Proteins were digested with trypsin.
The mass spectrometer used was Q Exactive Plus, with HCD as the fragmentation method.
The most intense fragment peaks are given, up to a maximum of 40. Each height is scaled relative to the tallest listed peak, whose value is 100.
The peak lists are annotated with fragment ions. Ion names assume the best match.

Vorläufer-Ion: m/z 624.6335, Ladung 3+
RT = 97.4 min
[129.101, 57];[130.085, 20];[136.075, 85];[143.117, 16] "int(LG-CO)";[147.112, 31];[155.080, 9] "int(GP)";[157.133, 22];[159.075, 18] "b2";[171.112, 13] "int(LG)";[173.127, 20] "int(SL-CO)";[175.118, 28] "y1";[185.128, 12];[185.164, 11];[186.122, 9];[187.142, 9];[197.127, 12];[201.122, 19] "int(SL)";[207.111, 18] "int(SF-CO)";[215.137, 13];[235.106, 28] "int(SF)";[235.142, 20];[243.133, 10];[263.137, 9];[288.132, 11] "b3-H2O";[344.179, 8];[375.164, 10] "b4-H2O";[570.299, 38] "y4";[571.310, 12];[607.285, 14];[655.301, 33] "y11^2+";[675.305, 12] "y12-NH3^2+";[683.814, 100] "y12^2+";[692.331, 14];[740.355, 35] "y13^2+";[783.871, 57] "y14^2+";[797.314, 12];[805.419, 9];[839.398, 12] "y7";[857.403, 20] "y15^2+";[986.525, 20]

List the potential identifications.
ASFSLGPC[Carbamidomethyl]GRGPDFFTR, 99%